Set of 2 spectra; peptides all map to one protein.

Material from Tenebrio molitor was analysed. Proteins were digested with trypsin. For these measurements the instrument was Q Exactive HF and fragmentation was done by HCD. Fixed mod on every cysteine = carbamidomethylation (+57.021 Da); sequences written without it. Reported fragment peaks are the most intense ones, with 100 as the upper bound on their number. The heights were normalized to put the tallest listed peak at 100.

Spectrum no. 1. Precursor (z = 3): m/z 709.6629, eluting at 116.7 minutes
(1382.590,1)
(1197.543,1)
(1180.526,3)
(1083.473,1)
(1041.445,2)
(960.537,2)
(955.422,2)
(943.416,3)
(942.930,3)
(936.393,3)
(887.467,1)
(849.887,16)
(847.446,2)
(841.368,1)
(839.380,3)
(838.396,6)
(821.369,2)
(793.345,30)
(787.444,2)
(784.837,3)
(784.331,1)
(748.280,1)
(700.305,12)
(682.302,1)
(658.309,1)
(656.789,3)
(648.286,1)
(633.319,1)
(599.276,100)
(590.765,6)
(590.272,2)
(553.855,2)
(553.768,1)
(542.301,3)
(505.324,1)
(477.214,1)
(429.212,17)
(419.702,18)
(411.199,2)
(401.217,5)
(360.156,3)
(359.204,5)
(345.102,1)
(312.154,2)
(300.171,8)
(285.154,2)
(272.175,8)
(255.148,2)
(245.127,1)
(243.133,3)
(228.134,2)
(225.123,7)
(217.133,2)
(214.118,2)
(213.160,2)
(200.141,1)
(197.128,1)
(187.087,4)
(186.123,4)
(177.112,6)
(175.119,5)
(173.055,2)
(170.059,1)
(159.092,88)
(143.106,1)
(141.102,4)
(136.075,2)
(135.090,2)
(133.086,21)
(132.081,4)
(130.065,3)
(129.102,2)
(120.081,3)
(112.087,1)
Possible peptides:
1. (ac)-SLWLWSDPFDYCRPSR: almost certain
Fragment matches:
* 599.276 = y9(2+)
* 159.092 = immonium W
* 793.345 = y12(2+)
* 419.702 = y6(2+)
* 429.212 = b3
* 849.887 = y13(2+)
* 700.305 = y11(2+)
* 272.175 = int LW-28
* 300.171 = int LW
* 225.123 = b2-18
* 590.765 = y9-17(2+)
* 838.396 = y6
* 401.217 = a3
* 359.204 = y3
* 175.119 = y1
* 243.133 = b2
* 360.156 = int DPF
* 1180.526 = y9-17
* 942.930 = y14(2+)
* 120.081 = immonium F
* 542.301 = b4
* 784.837 = y12-17(2+)
* 656.789 = y10(2+)
* 936.393 = y7-17
* 821.369 = y6-17
* 590.272 = y9-18(2+)
* 136.075 = immonium Y
* 411.199 = b3-18
* 1083.473 = y8-17
* 477.214 = y7(2+)
* 658.309 = y5-17
* 112.087 = immonium R-17
* 841.368 = y13-17(2+)
* 245.127 = y2-17
* 1197.543 = y9

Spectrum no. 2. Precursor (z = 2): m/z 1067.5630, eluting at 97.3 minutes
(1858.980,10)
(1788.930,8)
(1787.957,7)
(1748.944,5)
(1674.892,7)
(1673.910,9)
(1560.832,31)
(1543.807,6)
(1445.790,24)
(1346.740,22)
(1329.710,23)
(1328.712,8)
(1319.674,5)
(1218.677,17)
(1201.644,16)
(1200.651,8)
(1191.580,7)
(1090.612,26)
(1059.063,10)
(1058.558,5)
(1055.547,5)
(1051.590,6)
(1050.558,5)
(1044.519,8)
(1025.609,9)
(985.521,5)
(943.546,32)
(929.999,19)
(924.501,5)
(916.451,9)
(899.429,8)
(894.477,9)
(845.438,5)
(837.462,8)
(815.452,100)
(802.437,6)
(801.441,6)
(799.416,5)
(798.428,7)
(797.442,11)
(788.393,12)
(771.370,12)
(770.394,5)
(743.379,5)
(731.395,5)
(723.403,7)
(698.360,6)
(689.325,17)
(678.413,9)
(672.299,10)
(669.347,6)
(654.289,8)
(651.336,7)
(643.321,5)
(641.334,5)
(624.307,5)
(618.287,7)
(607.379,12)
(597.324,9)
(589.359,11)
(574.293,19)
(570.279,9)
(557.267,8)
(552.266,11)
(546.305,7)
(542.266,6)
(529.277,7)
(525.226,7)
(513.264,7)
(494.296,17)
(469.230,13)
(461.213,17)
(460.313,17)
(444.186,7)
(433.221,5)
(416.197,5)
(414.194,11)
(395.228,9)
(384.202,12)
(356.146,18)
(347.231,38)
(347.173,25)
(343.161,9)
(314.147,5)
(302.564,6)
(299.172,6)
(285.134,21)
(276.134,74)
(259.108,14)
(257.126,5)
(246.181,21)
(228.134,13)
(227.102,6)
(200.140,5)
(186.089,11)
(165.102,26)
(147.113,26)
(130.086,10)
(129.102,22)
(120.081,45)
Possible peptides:
1. FQANLDVQQFKPEEITVK: almost certain
Fragment matches:
* 815.452 = y7
* 276.134 = b2
* 120.081 = immonium F
* 347.231 = y3
* 943.546 = y8
* 1560.832 = y13
* 147.113 = y1
* 1090.612 = y9
* 347.173 = b3
* 1445.790 = y12
* 1329.710 = y11-17
* 129.102 = y1-18
* 1346.740 = y11
* 246.181 = y2
* 574.293 = b5
* 929.999 = y16(2+)
* 356.146 = int PEE
* 460.313 = y4
* 461.213 = b4
* 689.325 = b6
* 1218.677 = y10
* 1201.644 = y10-17
* 259.108 = b2-17
* 469.230 = int PEEI
* 228.134 = int NL
* 788.393 = b7
* 771.370 = b7-17
* 589.359 = y5
* 186.089 = int AN
* 797.442 = y7-18
* 130.086 = y1-17
* 672.299 = b6-17
* 1059.063 = precursor-18(2+) isotope
* 1858.980 = y16
* 916.451 = b8
* 894.477 = y15(2+)
* 1673.910 = y14
* 570.279 = int PEEIT
* 343.161 = int NLD
* 899.429 = b8-17
* 1200.651 = y10-18
* 557.267 = b5-17
* 1044.519 = b9
* 837.462 = y14(2+)
* 1328.712 = y11-18
* 444.186 = b4-17
* 1787.957 = y15
* 1191.580 = b10
* 723.403 = y12(2+)
* 651.336 = b11-18(2+)
* 798.428 = y7-17
* 546.305 = a5
* 227.102 = int PE
* 299.172 = int ANL
* 1543.807 = y13-17
* 669.347 = int PEEITV
* 1319.674 = b11
* 314.147 = int QAN
* 200.140 = int NL-28
* 1058.558 = precursor-18(2+)
* 433.221 = a4
* 257.126 = int QQ

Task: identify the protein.
SHSP domain-containing protein (GEV33_012672, A0A8J6H942).

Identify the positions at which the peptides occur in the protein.
SLWLWSDPFDYCRPSR (2-17), FQANLDVQQFKPEEITVK (75-92).

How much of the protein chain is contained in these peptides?
Coverage by residue: 34 of 185 (18%).